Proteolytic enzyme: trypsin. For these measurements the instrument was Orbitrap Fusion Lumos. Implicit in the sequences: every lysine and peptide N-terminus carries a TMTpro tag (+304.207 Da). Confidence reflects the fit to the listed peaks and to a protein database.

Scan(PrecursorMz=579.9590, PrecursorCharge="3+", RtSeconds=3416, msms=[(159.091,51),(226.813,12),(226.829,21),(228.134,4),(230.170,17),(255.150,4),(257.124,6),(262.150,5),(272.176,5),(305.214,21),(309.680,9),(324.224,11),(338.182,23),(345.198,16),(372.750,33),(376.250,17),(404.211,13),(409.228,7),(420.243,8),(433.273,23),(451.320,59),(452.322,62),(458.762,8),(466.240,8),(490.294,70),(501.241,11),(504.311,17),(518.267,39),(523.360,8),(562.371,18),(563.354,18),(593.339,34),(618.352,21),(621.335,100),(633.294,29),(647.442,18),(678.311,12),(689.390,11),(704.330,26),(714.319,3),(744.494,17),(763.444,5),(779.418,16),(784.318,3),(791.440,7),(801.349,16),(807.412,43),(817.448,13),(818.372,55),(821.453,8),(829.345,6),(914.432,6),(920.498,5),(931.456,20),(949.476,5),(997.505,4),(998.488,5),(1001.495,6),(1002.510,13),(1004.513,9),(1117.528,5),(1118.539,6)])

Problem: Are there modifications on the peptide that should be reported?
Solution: Modifications to report: none.

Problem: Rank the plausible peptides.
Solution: QGMWLNADQQSR
Reliability: 99%

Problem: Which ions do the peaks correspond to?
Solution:
y2: 262.150
y4: 518.267
y5: 633.294
y6: 704.330
y7: 818.372
y8: 931.456
y9: 1117.528
b1: 433.273
b2: 490.294
b3: 621.335
b4: 807.412
b5: 920.498
y4-NH3: 501.241
y7-NH3: 801.349
y8-NH3: 914.432
a3: 593.339
a4: 779.418
int. LN: 228.134
int. QQ: 257.124
imm. W: 159.091
cleaved tag: 305.214
y9 13C: 1118.539
Probably mixed in: AQNAQVAAGQLGGTPPVK, 4+, precursor 579.59. Ions: y1 451.320, b2 504.311, b3 618.352, y3 647.442, b4 689.390, y4 744.494, b5 817.448